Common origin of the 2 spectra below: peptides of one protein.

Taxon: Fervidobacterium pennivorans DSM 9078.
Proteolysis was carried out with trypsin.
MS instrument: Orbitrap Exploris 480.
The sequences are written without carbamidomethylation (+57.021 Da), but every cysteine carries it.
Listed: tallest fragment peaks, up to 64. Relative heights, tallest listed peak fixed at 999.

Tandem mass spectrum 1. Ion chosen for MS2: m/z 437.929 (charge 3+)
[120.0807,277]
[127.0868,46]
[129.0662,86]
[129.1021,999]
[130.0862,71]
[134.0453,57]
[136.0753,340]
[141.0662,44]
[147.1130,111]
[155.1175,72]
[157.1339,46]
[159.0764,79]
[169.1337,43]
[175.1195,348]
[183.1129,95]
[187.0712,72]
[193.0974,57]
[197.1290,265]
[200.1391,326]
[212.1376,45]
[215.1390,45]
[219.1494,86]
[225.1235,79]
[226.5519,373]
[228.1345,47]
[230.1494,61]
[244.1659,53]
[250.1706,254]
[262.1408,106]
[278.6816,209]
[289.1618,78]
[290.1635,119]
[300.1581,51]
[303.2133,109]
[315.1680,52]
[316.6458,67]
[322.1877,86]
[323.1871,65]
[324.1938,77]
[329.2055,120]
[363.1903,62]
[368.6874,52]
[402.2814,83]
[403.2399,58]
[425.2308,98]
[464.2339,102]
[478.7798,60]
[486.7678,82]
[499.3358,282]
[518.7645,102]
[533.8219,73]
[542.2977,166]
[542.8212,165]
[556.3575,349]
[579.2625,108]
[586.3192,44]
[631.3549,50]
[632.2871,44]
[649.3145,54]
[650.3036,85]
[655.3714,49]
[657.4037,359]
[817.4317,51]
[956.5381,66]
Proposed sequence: NLKDALTGPVKR (confidence 0.99)
Marked peaks:
[120.0807,277] = ?
[127.0868,46] = ?
[129.0662,86] = ?
[129.1021,999] = ?
[130.0862,71] = ?
[134.0453,57] = ?
[136.0753,340] = ?
[141.0662,44] = ?
[147.1130,111] = ?
[155.1175,72] = ?
[157.1339,46] = ?
[159.0764,79] = ?
[169.1337,43] = ?
[175.1195,348] = y1+
[183.1129,95] = ?
[187.0712,72] = ?
[193.0974,57] = ?
[197.1290,265] = ?
[200.1391,326] = a2+
[212.1376,45] = ?
[215.1390,45] = ?
[219.1494,86] = ?
[225.1235,79] = ?
[226.5519,373] = ?
[228.1345,47] = b2+
[230.1494,61] = ?
[244.1659,53] = ?
[250.1706,254] = y4++
[262.1408,106] = ?
[278.6816,209] = y5++
[289.1618,78] = ?
[290.1635,119] = ?
[300.1581,51] = ?
[303.2133,109] = y2+
[315.1680,52] = internal KDA
[316.6458,67] = ?
[322.1877,86] = ?
[323.1871,65] = ?
[324.1938,77] = ?
[329.2055,120] = y6++
[363.1903,62] = ?
[368.6874,52] = ?
[402.2814,83] = y3+
[403.2399,58] = ?
[425.2308,98] = ?
[464.2339,102] = ?
[478.7798,60] = y9++
[486.7678,82] = ?
[499.3358,282] = y4+
[518.7645,102] = ?
[533.8219,73] = y10-H2O++
[542.2977,166] = b5+
[542.8212,165] = y10++
[556.3575,349] = y5+
[579.2625,108] = ?
[586.3192,44] = ?
[631.3549,50] = ?
[632.2871,44] = ?
[649.3145,54] = ?
[650.3036,85] = ?
[655.3714,49] = b6+
[657.4037,359] = y6+
[817.4317,51] = ?
[956.5381,66] = ?

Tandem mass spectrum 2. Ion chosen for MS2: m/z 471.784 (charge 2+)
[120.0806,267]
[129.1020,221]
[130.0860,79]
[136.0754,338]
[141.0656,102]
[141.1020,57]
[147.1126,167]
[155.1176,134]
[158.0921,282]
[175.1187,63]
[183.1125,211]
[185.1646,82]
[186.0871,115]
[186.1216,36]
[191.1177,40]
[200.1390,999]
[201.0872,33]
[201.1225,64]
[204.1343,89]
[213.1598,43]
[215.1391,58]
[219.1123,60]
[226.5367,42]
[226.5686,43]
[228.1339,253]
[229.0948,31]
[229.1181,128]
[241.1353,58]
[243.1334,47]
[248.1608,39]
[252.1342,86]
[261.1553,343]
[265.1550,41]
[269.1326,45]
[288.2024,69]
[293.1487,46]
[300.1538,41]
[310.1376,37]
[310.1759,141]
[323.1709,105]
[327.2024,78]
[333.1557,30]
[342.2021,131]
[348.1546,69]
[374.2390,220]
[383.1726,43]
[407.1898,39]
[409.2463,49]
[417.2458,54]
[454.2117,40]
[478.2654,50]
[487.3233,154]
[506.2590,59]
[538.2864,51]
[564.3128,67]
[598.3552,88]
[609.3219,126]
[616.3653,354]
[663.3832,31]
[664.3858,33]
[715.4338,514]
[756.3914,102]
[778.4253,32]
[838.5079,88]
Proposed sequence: NLVELLGGK (confidence 0.99)
Marked peaks:
[120.0806,267] = ?
[129.1020,221] = y1-H2O+
[130.0860,79] = y1-NH3+
[136.0754,338] = ?
[141.0656,102] = ?
[141.1020,57] = ?
[147.1126,167] = y1+
[155.1176,134] = ?
[158.0921,282] = ?
[175.1187,63] = ?
[183.1125,211] = ?
[185.1646,82] = internal LV-CO
[186.0871,115] = ?
[186.1216,36] = y2-H2O+
[191.1177,40] = ?
[200.1390,999] = a2+
[201.0872,33] = ?
[201.1225,64] = internal VE-CO
[204.1343,89] = y2+
[213.1598,43] = internal LV
[215.1391,58] = internal EL-CO
[219.1123,60] = ?
[226.5367,42] = ?
[226.5686,43] = ?
[228.1339,253] = b2+
[229.0948,31] = ?
[229.1181,128] = internal VE
[241.1353,58] = ?
[243.1334,47] = internal EL
[248.1608,39] = ?
[252.1342,86] = ?
[261.1553,343] = y3+
[265.1550,41] = ?
[269.1326,45] = ?
[288.2024,69] = ?
[293.1487,46] = ?
[300.1538,41] = ?
[310.1376,37] = ?
[310.1759,141] = b3-NH3+
[323.1709,105] = ?
[327.2024,78] = b3+
[333.1557,30] = ?
[342.2021,131] = internal LVE
[348.1546,69] = ?
[374.2390,220] = y4+
[383.1726,43] = ?
[407.1898,39] = ?
[409.2463,49] = ?
[417.2458,54] = ?
[454.2117,40] = ?
[478.2654,50] = ?
[487.3233,154] = y5+
[506.2590,59] = ?
[538.2864,51] = ?
[564.3128,67] = ?
[598.3552,88] = y6-H2O+
[609.3219,126] = ?
[616.3653,354] = y6+
[663.3832,31] = ?
[664.3858,33] = ?
[715.4338,514] = y7+
[756.3914,102] = ?
[778.4253,32] = ?
[838.5079,88] = ?

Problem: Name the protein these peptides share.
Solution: DUF2520 domain-containing protein (Ferpe_1613, H9UDS9).

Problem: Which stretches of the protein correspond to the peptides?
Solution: NLVELLGGK (151-159), NLKDALTGPVKR (222-233).

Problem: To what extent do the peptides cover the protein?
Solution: Out of 270 residues, 21; that is 8%.